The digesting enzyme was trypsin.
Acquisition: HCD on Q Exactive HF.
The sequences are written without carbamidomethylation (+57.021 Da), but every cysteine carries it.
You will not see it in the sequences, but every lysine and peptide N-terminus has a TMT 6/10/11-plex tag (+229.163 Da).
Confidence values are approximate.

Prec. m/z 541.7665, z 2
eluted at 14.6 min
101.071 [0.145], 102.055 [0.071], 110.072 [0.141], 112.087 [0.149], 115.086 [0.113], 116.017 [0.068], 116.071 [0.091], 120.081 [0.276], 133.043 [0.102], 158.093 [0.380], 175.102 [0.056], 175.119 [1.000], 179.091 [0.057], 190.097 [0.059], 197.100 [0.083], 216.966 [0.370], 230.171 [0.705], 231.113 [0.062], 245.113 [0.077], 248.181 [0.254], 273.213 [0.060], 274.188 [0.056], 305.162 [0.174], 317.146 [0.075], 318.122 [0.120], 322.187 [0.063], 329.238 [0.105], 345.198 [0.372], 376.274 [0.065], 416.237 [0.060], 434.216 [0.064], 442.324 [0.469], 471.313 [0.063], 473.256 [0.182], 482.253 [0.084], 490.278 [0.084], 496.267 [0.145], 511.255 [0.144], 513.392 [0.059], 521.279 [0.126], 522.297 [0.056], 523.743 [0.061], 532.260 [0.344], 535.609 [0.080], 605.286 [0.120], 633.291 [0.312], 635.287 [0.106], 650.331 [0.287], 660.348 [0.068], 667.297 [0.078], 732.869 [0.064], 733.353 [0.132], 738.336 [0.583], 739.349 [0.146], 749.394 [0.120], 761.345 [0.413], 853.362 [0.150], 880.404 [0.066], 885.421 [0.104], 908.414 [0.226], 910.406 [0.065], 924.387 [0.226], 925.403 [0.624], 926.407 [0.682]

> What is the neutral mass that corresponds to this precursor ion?
1081.518 Da = 2 × (m/z − 1.00728).

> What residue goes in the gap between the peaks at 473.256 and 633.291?
Observed 160.035, residue mass 160.031, matched to cysteine (C) with carbamidomethylation.

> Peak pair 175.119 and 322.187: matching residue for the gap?
Taking the difference yields 147.068, in agreement with phenylalanine (F), residue mass 147.068.

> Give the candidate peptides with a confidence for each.
  DAGCQFR | 98%

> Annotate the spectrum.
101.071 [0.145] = immonium Q, 102.055 [0.071] = unknown, 110.072 [0.141] = unknown, 112.087 [0.149] = immonium R-NH3, 115.086 [0.113] = unknown, 116.017 [0.068] = unknown, 116.071 [0.091] = unknown, 120.081 [0.276] = immonium F, 133.043 [0.102] = immonium C(cam), 158.093 [0.380] = y1-NH3, 175.102 [0.056] = unknown, 175.119 [1.000] = y1, 179.091 [0.057] = unknown, 190.097 [0.059] = unknown, 197.100 [0.083] = unknown, 216.966 [0.370] = unknown, 230.171 [0.705] = tag ion, 231.113 [0.062] = unknown, 245.113 [0.077] = unknown, 248.181 [0.254] = unknown, 273.213 [0.060] = unknown, 274.188 [0.056] = unknown, 305.162 [0.174] = y2-NH3, 317.146 [0.075] = unknown, 318.122 [0.120] = unknown, 322.187 [0.063] = y2, 329.238 [0.105] = unknown, 345.198 [0.372] = b1, 376.274 [0.065] = unknown, 416.237 [0.060] = b2, 434.216 [0.064] = unknown, 442.324 [0.469] = unknown, 471.313 [0.063] = unknown, 473.256 [0.182] = b3, 482.253 [0.084] = unknown, 490.278 [0.084] = unknown, 496.267 [0.145] = unknown, 511.255 [0.144] = unknown, 513.392 [0.059] = unknown, 521.279 [0.126] = unknown, 522.297 [0.056] = unknown, 523.743 [0.061] = unknown, 532.260 [0.344] = unknown, 535.609 [0.080] = unknown, 605.286 [0.120] = unknown, 633.291 [0.312] = b4, 635.287 [0.106] = unknown, 650.331 [0.287] = unknown, 660.348 [0.068] = unknown, 667.297 [0.078] = y5, 732.869 [0.064] = unknown, 733.353 [0.132] = a5, 738.336 [0.583] = y6, 739.349 [0.146] = unknown, 749.394 [0.120] = unknown, 761.345 [0.413] = b5, 853.362 [0.150] = unknown, 880.404 [0.066] = unknown, 885.421 [0.104] = unknown, 908.414 [0.226] = b6, 910.406 [0.065] = unknown, 924.387 [0.226] = unknown, 925.403 [0.624] = unknown, 926.407 [0.682] = unknown

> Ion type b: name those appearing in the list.
b1, b2, b3, b4, b5 and b6.

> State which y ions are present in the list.
y1, y2, y5 and y6.

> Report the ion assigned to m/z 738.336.
m/z 738.336 is identified as y6, representing the last 6 residues (AGCQFR), charge 1+.